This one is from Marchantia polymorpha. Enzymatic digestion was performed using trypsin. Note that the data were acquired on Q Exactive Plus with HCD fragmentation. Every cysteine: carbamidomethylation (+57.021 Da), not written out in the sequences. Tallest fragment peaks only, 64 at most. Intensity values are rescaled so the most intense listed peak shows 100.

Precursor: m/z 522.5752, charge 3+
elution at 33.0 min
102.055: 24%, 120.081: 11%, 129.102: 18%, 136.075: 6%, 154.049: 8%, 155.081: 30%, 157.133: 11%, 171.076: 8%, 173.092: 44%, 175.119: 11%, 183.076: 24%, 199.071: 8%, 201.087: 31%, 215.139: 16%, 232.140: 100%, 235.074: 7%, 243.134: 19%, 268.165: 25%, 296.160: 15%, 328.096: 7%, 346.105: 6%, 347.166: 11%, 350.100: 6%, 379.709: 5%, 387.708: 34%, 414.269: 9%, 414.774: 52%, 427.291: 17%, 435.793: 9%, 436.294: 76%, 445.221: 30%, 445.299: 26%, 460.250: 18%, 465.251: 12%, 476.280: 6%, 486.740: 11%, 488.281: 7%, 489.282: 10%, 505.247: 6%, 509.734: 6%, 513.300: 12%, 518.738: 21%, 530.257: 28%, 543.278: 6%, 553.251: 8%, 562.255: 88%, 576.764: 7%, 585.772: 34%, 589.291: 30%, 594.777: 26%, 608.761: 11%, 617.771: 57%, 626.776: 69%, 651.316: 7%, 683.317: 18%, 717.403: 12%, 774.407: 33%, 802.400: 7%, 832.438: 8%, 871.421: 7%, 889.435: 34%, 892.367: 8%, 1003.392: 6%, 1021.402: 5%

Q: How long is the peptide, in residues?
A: It contains 14 residues.

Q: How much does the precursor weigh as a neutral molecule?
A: The calculation (m/z − 1.00728) × 3 returns 1564.704 Da.

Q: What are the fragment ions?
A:
y1 +R 175.119
y2 +G 232.140
y3 +D 347.166
y4 +L 460.250
y5 +E 589.291
y7 +GK 774.407
y7^2 387.708
y8 +N[+0.9840] 889.435
y8^2 445.221
y9^2 +M[+15.9949] 518.738
y10^2 +S 562.255
y11^2 +E 626.776
y12^2 +I 683.317
b2 +EA 201.087
y8-H2O 871.421
y9-CH4SO^2 486.740
y9-H2O^2 509.734
y10-CH4SO^2 530.257
y10-H2O^2 553.251
y11-CH4SO^2 594.777
y11-H2O^2 617.771
y12-CH4SO^2 651.316
b2-H2O 183.076
b3-H2O 296.160
a1 102.055
a2 173.092
internal-IE-CO 215.139
internal-SM[+15.9949] 235.074
internal-IE 243.134
internal-SM[+15.9949]N[+0.9840] 350.100

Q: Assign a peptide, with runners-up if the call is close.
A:
  EAIESM[+15.9949]N[+0.9840]GKELDGR, confident, 99%

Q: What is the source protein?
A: RRM domain-containing protein (AXG93_3562s1000, A0A176WRZ2), residues 102 to 115; the same sequence is also encoded elsewhere (other genes: 2).

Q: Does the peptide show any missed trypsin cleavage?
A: 1 altogether: after K9.

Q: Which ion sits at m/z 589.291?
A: m/z 589.291, ion y5, the last 5 residues (ELDGR), charge 1+.

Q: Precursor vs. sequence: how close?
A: Error in ppm: -0.1 (calculated m/z 522.5752).